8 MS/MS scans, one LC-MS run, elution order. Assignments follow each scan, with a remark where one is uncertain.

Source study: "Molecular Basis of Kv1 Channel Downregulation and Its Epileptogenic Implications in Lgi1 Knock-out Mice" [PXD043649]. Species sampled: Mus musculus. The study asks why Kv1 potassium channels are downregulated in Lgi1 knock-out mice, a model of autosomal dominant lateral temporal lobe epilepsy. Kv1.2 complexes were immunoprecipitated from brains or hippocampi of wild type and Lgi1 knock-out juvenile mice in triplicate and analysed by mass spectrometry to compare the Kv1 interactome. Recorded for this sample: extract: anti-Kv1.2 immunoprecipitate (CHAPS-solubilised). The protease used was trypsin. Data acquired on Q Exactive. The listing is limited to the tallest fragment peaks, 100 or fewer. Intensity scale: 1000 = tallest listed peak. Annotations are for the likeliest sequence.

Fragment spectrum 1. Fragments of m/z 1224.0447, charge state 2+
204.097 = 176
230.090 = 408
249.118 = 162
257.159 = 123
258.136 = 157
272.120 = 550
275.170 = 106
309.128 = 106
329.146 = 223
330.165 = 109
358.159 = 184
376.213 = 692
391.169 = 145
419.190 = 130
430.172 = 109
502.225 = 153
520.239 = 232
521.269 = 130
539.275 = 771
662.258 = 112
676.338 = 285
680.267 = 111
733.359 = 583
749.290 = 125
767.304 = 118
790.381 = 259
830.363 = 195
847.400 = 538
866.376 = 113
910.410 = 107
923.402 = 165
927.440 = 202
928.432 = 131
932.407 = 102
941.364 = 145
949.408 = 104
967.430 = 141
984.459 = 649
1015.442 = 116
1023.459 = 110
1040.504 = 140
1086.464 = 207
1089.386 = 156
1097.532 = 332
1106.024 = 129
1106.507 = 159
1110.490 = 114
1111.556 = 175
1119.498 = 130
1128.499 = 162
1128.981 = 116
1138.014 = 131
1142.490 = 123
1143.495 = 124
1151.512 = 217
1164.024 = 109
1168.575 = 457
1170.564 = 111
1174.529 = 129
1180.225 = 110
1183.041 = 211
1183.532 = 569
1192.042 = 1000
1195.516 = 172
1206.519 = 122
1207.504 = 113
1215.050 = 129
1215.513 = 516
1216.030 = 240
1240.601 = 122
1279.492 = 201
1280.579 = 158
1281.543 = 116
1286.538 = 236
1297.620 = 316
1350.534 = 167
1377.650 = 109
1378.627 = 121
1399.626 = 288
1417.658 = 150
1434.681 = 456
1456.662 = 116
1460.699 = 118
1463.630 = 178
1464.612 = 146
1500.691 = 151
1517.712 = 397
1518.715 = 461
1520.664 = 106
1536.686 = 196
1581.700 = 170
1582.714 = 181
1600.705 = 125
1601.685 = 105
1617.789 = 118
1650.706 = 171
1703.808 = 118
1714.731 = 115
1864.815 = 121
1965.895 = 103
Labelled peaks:
1192.042,p-CH4SO++
539.275,y4
376.213,y3
984.459,y7
733.359,y5
272.120,b3
847.400,y6
1215.513,p-NH3++
1518.715,y12-CH4SO isotope
1168.575,y9
1434.681,y11
1517.712,y12-CH4SO
1097.532,y8
1297.620,y10
1399.626,b13-CH4SO
1286.538,b12-CH4SO
520.239,b5
1086.464,b10-CH4SO
1279.492,b11
1536.686,b14-CH4SO
830.363,y6-NH3
1582.714,y12 isotope
1463.630,b13
1195.516,y19++
1581.700,y12
1350.534,b12
1280.579,y10-NH3
502.225,b5-H2O
1417.658,y11-NH3
967.430,y7-NH3
1138.014,y18++
419.190,b4
521.269,y4-H2O
1215.050,p-H2O++
749.290,b7-H2O
1600.705,b14
1142.490,b19-NH3++
257.159,y2-H2O
767.304,b7
1703.808,y14-CH4SO
1714.731,b15
866.376,b8
662.258,b6-H2O
680.267,b6
309.128,internal-NH(cam)
275.170,y2
949.408,b9-CH4SO
Peptide call: GDVFTC(cam)SVM(ox)HEALHNH(cam)YTQK, probability 0.80; GDVFTC(cam)SVM(ox)HEALH(cam)NHYTQK, probability 0.10
Precursor neutral mass: 2446.075 Da

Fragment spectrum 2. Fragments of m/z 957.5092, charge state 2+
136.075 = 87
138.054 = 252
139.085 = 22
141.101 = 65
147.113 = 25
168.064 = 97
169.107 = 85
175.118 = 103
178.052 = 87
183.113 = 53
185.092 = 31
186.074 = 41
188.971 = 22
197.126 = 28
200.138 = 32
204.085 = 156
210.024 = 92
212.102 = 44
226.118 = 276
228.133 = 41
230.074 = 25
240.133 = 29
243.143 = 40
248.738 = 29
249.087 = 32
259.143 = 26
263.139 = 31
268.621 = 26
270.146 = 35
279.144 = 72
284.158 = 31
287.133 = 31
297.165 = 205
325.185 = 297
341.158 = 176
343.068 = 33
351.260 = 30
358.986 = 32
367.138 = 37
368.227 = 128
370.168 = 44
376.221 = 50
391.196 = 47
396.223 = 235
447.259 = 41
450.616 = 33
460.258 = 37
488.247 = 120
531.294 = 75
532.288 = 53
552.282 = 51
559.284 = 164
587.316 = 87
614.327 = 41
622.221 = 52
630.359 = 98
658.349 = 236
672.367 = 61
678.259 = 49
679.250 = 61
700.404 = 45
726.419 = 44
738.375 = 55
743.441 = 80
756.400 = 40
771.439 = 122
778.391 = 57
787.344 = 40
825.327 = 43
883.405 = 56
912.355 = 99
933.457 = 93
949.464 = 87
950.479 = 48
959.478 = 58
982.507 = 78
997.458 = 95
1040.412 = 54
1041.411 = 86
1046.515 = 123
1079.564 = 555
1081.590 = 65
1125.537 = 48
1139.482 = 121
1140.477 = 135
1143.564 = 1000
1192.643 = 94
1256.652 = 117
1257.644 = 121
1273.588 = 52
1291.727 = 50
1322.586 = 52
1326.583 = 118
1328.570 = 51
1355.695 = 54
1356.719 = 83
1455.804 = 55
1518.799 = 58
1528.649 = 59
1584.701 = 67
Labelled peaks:
1143.564,y10
1079.564,y10-CH4SO
325.185,internal-PQV
658.349,b6
396.223,b4
559.284,b5
368.227,a4
1046.515,y9
771.439,b7
488.247,internal-PQVY
1256.652,y11
630.359,a6
949.464,y8
587.316,internal-PQVYV
136.075,immonium Y
743.441,a7
531.294,a5
279.144,b3-H2O
141.101,a2
1518.799,y13
376.221,internal-YVL
1291.727,y12-CH4SO
391.196,internal-QVY
700.404,internal-PQVYVL
147.113,y1
Peptide call: APQVYVLPPPAEEM(ox)TKK, probability 0.40
Precursor neutral mass: 1913.004 Da

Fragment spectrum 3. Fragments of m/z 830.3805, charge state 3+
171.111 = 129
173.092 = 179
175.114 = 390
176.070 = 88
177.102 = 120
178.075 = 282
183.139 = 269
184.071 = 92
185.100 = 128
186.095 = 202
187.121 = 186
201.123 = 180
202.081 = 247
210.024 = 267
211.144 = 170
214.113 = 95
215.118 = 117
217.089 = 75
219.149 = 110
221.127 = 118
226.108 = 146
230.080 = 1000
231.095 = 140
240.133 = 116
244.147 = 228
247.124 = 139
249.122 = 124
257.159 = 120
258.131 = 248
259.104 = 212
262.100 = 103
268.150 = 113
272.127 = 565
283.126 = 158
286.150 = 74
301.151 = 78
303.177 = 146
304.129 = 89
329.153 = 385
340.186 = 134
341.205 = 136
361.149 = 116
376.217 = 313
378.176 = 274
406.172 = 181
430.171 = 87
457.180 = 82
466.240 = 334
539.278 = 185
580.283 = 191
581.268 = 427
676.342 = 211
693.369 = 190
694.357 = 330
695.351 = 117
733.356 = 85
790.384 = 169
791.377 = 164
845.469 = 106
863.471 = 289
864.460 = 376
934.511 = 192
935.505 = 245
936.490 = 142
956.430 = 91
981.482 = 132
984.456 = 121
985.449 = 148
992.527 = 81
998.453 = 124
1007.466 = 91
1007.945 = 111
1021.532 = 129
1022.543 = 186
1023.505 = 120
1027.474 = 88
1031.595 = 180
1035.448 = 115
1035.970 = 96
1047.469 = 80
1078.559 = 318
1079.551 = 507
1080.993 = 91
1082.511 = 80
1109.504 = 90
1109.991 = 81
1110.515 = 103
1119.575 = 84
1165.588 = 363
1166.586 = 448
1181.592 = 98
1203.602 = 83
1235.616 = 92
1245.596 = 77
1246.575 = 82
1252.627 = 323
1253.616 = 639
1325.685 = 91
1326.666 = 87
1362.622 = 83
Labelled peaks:
272.127,b3
376.217,y3
676.342,y5
539.278,y4
790.384,y6
985.449,y15++
257.159,y2-H2O
1023.505,y8-NH3
1035.970,y16++
1109.504,y17++
1027.474,y16-NH3++
Peptide call: GDVFTC(cam)WVM(ox)HEALHNHYTQK, probability 0.35
Precursor neutral mass: 2488.120 Da

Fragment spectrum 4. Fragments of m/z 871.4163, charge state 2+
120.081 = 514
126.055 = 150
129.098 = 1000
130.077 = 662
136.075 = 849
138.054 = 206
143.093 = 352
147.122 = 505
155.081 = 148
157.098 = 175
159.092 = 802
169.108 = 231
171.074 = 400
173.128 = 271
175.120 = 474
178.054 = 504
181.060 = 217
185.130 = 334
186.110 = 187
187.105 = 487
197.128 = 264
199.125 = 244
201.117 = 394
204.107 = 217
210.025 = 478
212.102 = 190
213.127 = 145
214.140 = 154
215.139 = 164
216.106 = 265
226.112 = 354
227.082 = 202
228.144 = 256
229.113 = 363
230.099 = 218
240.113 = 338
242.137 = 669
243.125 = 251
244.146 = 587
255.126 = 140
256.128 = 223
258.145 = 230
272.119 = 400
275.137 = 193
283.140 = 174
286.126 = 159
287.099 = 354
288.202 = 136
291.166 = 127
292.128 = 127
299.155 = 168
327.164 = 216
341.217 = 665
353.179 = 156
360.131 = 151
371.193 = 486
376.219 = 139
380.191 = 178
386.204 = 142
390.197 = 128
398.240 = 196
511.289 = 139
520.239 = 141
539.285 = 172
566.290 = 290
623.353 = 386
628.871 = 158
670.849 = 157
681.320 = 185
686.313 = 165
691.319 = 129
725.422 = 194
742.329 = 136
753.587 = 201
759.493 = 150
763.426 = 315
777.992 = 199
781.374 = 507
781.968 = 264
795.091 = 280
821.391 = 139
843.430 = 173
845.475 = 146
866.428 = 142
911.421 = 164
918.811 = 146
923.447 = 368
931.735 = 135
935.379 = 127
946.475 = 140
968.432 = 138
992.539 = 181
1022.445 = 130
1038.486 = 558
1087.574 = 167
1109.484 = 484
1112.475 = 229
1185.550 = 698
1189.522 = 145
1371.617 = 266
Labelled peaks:
159.092,immonium W
1185.550,y10
1038.486,y9
120.081,immonium F
371.193,b4
923.447,y8
566.290,y5
1371.617,y11
681.320,y6
686.313,y11++
353.179,b4-H2O
866.428,y7
742.329,y12-NH3++
291.166,y3
Peptide call: AAVEWFDGK(cam)DFQGSK, probability 0.55; AAVEWFDGKD(cam)FQGSK, probability 0.10; AAVEWFD(cam)GKDFQGSK, probability 0.10
Precursor neutral mass: 1740.818 Da

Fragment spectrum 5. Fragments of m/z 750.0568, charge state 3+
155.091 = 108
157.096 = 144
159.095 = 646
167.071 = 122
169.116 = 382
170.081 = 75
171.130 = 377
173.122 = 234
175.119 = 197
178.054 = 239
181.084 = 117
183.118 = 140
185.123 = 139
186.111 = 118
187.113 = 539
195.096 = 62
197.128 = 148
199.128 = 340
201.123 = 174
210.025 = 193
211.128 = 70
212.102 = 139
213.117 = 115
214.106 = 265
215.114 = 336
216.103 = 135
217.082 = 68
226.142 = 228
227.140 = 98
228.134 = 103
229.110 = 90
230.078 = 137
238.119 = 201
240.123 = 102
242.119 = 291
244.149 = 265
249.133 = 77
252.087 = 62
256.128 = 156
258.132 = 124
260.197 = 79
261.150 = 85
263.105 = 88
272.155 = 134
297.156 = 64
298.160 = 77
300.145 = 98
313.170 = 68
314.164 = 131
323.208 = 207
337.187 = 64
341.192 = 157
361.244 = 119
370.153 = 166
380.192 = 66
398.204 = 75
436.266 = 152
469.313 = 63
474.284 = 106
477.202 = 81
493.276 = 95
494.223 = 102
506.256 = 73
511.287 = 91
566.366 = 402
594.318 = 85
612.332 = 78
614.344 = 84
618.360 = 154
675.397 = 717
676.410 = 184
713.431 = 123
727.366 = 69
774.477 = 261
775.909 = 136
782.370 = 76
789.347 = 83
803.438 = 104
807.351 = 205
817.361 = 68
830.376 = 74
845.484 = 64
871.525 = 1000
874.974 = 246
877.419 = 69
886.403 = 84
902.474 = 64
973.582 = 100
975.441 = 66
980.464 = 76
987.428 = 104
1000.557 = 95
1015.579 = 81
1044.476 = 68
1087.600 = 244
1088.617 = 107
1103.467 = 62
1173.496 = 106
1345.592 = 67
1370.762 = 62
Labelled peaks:
871.525,y9
675.397,y7
774.477,y8
1087.600,y11
807.351,b7
238.119,internal-PAS-H2O
256.128,internal-PAS
436.266,y9++
361.244,y3
1000.557,y10
511.287,internal-PVGGTV
886.403,b8-H2O
789.347,b7-H2O
477.202,b4
260.197,y2
398.204,internal-QTPA
1044.476,b10-H2O
975.441,b9
Peptide call: DVVM(diox)TQTPASVSEPVGGTVTIK, probability 0.40
Precursor neutral mass: 2247.149 Da

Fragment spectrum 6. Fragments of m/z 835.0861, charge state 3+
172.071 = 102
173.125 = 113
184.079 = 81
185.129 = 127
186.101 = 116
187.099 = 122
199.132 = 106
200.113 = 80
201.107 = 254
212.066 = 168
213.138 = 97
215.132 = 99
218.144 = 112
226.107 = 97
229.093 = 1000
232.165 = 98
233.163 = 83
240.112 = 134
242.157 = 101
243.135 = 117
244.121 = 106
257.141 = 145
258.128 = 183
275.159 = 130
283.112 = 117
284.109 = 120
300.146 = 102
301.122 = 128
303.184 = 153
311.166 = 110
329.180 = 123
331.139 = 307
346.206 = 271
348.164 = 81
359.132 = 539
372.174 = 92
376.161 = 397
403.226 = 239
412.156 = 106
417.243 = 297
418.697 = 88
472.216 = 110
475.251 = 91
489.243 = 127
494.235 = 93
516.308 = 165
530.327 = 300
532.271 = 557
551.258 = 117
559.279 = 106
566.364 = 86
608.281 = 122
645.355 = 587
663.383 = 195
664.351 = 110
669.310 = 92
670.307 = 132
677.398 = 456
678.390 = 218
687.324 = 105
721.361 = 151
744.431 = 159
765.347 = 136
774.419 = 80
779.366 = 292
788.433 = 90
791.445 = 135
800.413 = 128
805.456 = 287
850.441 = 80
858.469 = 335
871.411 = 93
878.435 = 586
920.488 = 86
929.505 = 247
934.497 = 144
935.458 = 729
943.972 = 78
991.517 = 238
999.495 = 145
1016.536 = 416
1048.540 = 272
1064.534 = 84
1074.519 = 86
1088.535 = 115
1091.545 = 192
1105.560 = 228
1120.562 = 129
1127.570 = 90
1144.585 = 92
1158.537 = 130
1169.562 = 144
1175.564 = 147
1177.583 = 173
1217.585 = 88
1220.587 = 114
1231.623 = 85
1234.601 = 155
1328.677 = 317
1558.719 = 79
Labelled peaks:
229.093,b2
935.458,y18-NH3++
645.355,y6
532.271,y5
359.132,b3-NH3
1016.536,y10
376.161,b3
858.469,y8
1328.677,y13
779.366,b14-NH3++
346.206,y3
929.505,y9
258.128,y5-NH3++
212.066,b2-NH3
744.431,y7
1175.564,b10
999.495,y10-NH3
1158.537,b10-NH3
489.243,b4
329.180,y3-NH3
472.216,b4-NH3
172.071,b1
871.411,b16-H2O++
1144.585,y11
475.251,y4
1127.570,y11-NH3
1231.623,y12
1064.534,y20++
348.164,a3
1558.719,y15
943.972,y18++
Peptide call: (cam)-NGFIQSLKDDPSQSANVLGEAQK, probability 0.85
Molecular formula: C106H171N31O39 | Bonds covered: 17 of 22 | Precursor neutral mass: 2502.236 Da

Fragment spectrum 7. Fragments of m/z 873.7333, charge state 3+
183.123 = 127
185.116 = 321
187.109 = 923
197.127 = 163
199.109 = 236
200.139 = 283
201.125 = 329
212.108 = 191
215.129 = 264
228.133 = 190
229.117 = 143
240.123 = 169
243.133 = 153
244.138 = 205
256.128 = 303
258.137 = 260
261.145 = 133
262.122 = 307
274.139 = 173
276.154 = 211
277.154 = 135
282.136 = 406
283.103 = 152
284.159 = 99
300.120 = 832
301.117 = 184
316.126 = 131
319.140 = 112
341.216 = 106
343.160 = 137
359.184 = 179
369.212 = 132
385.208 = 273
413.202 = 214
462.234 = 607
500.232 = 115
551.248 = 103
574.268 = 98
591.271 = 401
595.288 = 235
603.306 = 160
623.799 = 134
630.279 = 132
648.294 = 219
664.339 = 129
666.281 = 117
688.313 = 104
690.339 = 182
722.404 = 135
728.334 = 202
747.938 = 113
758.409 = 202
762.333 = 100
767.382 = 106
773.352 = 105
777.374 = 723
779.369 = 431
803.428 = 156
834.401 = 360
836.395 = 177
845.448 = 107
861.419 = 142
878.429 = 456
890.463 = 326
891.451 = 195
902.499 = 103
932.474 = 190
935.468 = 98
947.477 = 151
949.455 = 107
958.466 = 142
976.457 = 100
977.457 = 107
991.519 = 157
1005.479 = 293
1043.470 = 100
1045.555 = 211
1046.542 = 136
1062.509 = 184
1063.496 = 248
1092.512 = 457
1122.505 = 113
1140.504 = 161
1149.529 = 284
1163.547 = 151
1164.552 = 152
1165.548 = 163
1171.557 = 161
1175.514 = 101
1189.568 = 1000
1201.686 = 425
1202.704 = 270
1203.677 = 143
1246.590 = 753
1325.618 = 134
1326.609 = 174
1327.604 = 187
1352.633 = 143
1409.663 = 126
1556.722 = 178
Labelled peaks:
1189.568,y10
187.109,b2
300.120,internal-PSD
777.374,y6
462.234,y3
1092.512,y9
591.271,y4
890.463,y7
256.128,b3-H2O
1005.479,y8
1063.496,b9
595.288,y10++
648.294,b6
413.202,internal-PSDI
276.154,y2
690.339,y5
1556.722,y13
274.139,b3
1171.557,y10-H2O
1164.552,y19-H2O++
1352.633,y11
369.212,b4-H2O
500.232,internal-PSDIS
319.140,internal-NGF
977.457,y16-H2O++
949.455,b8
Peptide call: SVSLTC(cam)M(cam)INGFYPSDISVEWEK, probability 0.60
Precursor neutral mass: 2618.178 Da

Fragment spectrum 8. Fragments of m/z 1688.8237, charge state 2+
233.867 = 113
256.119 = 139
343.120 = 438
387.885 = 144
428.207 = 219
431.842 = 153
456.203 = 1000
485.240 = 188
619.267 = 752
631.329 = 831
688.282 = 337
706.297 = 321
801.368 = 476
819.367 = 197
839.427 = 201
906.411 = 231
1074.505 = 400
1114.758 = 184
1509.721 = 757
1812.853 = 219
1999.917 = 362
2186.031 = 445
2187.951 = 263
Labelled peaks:
456.203,b5
631.329,y6
1509.721,y14
619.267,b6
801.368,b8-H2O
2186.031,y21
343.120,b4
1074.505,b11-H2O
1999.917,y19
688.282,b7-H2O
706.297,b7
906.411,b9
428.207,a5
839.427,y8
819.367,b8
Peptide call: Q(-nh3)SSGLYSLSSVVSVTSSSQPVTC(cam)NVAHPATNTK, probability 0.30
Precursor neutral mass: 3375.633 Da